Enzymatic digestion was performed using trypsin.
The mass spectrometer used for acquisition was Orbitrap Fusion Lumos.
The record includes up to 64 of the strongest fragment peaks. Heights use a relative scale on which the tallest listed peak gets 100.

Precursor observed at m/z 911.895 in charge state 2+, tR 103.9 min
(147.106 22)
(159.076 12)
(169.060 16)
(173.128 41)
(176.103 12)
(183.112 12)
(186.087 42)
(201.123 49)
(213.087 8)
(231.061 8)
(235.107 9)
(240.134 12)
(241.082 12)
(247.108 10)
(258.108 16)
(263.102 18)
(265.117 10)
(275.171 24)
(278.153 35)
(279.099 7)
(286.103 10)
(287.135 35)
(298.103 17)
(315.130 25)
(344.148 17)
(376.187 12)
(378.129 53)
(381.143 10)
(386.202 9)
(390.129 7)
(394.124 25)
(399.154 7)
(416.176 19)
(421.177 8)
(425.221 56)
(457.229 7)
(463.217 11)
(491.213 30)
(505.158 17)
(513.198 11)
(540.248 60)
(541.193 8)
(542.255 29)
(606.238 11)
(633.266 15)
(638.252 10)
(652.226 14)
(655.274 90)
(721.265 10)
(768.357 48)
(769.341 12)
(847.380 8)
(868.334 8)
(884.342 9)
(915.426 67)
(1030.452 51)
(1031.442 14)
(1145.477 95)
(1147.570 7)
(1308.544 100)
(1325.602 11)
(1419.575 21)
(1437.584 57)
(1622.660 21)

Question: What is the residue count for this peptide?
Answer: 15 amino acid residues.

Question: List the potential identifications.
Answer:
1. VTGQEYDDFIDDFMK, 0.99

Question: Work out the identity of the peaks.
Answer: y2 278.153; y3 425.221; y4 540.248; y5 655.274; y6 768.357; y7 915.426; y8 1030.452; y9 1145.477; y10 1308.544; y11 1437.584; y13 1622.660; b2 201.123; b4 386.202; y5-NH3 638.252; y11-H2O 1419.575; b2-H2O 183.112; b3-H2O 240.134; a2 173.128; int TG 159.076; int GQ 186.087; int DD 231.061; int DF-CO 235.107; int QE 258.108; int DF 263.102; int YD 279.099; int TGQ 287.135; int GQE 315.130; int DFI 376.187; int DDF 378.129; int YDD 394.124; int TGQE 416.176; int DDFI 491.213; int YDDF 541.193

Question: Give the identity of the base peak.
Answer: The identity of the m/z 1308.544 peak is y10: the last 10 residues (YDDFIDDFMK), charge 1+.

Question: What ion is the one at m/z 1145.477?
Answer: Peak m/z 1145.477 -> y9: the last 9 residues (DDFIDDFMK), charge 1+.

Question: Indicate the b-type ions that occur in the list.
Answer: b2 and b4.